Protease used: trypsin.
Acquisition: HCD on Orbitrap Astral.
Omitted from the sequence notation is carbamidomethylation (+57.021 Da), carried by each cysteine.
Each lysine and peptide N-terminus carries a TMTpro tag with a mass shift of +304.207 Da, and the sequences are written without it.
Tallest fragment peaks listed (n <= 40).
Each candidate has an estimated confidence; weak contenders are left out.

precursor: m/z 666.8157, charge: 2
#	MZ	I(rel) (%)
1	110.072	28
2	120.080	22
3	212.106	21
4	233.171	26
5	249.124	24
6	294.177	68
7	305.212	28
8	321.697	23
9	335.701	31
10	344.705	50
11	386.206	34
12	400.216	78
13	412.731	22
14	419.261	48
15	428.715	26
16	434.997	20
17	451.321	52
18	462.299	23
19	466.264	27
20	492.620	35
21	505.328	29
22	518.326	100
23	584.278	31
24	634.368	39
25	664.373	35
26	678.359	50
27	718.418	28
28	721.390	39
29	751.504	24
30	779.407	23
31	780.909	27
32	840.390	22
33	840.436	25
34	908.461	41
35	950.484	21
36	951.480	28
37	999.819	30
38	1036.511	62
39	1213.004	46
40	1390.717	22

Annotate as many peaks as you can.
b1 +N: 419.261
b2 +V: 518.326
b3 +C: 678.359
b4 +T: 779.407
b5 +E: 908.461
b7 +AG: 1036.511
imm. F: 120.080

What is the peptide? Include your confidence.
NVCTEAGMF (98%)

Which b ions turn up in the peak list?
b1, b2, b3, b4, b5 and b7.